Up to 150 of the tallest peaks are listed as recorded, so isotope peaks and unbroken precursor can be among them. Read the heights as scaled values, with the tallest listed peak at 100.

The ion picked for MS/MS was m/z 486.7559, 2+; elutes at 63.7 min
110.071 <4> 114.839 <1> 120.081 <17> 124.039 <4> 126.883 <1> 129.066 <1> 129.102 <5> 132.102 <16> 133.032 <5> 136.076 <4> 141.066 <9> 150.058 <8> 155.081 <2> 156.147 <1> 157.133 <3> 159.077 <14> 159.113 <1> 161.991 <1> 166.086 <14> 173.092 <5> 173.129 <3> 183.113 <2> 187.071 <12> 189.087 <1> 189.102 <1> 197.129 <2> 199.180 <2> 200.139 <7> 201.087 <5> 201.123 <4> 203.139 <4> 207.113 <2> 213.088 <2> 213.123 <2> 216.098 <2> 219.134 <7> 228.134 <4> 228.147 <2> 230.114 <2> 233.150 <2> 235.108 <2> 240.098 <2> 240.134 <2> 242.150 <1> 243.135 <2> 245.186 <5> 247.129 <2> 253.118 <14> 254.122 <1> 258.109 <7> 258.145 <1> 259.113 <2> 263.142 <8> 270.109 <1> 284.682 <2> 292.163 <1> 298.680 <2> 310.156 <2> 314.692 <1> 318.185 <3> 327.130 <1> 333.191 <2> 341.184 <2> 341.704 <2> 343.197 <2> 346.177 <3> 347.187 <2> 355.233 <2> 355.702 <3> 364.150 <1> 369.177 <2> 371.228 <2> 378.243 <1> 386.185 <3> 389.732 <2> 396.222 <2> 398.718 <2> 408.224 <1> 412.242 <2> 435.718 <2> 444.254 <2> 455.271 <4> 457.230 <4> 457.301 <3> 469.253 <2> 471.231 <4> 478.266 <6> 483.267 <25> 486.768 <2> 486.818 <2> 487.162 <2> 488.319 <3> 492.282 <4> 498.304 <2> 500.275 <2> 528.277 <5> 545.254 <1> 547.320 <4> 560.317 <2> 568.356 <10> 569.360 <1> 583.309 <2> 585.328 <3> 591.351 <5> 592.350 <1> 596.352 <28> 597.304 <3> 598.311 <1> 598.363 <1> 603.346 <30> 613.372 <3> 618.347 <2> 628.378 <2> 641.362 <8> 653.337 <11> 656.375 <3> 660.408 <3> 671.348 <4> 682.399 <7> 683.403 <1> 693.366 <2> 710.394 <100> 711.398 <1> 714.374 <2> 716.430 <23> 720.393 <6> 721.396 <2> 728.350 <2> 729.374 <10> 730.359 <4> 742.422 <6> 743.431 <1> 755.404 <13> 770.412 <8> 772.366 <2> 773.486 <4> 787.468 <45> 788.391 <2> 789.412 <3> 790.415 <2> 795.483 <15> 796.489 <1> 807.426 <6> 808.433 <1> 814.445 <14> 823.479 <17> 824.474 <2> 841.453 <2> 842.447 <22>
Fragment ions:
mz,ion
120.081,immonium F
136.076,immonium Y
166.086,y1
235.108,y2-H2O
253.118,y2
254.122,y2 isotope
292.163,b2
364.150,y3-H2O
492.282,b4
591.351,b5
592.350,b5 isotope
720.393,b6
721.396,b6 isotope
789.412,b7-H2O
790.415,b7-H2O isotope
807.426,b7
808.433,b7 isotope
Ranked matches:
* KYTVVESF: 90%
PTMs: none
Formula: C46H69N9O14
Calculated mass: 971.4964 Da
Bond coverage: 5 of 7
From protein: Tetratricopeptide repeat protein 39B (TTC39B, Q5VTQ0)
Taxon: Homo sapiens
Precursor neutral mass: 971.497 Da
Order not shown by the fragments: K1-Y2, T3-V4

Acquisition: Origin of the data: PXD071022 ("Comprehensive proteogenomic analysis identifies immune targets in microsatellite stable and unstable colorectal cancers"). organism=Homo sapiens. The sample: material: primary tumor tissue (large intestine); clinical group: colorectal adenocarcinoma; extract: HLA class I peptides (W6/32 immunoprecipitation). Take into account that no protease digestion was applied to these peptides. Measurements were performed with Orbitrap Ascend as the instrument.